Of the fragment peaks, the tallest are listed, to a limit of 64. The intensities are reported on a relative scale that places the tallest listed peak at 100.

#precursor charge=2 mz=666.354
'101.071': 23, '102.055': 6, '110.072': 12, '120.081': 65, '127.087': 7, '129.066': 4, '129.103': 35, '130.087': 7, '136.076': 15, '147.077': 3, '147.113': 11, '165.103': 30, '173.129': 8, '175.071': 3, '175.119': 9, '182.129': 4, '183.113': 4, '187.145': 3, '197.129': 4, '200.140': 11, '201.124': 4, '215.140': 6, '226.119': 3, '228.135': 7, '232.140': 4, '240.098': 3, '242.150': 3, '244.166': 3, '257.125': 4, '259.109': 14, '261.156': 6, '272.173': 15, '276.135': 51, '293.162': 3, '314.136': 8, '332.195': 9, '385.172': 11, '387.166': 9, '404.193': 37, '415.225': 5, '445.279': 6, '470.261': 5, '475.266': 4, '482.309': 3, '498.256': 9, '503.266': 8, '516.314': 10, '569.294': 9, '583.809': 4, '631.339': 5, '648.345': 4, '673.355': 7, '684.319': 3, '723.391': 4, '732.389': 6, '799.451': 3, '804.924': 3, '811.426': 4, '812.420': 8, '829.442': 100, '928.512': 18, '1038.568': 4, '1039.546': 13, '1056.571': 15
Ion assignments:
| m/z | ion |
|---|---|
| 147.11 | y1+ |
| 261.16 | y2+ |
| 332.20 | y3+ |
| 445.28 | y4+ |
| 516.31 | y5+ |
| 631.34 | y6+ |
| 732.39 | y7+ |
| 829.44 | y8+ |
| 415.23 | y8++ |
| 928.51 | y9+ |
| 1056.57 | y10+ |
| 276.14 | b2+ |
| 404.19 | b3+ |
| 503.27 | b4+ |
| 129.10 | y1-H2O+ |
| 130.09 | y1-NH3+ |
| 811.43 | y8-H2O+ |
| 812.42 | y8-NH3+ |
| 1038.57 | y10-H2O+ |
| 1039.55 | y10-NH3+ |
| 583.81 | y11-H2O++ |
| 259.11 | b2-NH3+ |
| 387.17 | b3-NH3+ |
| 475.27 | a4+ |
| 197.13 | VP internal |
| 200.14 | QV-CO internal |
| 228.14 | QV internal |
| 257.13 | QQ internal |
| 314.14 | PTD internal |
| 385.17 | PTDA internal |
| 498.26 | PTDAL internal |
| 569.29 | PTDALA internal |
| 101.07 | imm(Q) |
| 120.08 | imm(F) |
Matches:
* FQQVPTDALANK, probability 99%
Mods: none; Elemental formula: C59H94N16O19; Calculated monoisotopic mass: 1330.6881 Da; Bonds covered: 10 of 11; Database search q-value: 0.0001; From protein: La-related protein 1 (LARP1, Q6PKG0); Taxon: Homo sapiens; Precursor neutral mass: 1330.693 Da

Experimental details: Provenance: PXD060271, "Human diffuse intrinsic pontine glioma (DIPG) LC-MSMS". The sample was sourced from Homo sapiens. Sample details: material: cells; extract: anti-Flag immunoprecipitation. The protease here was trypsin. MS2 spectra: HCD, acquired on Q Exactive HF.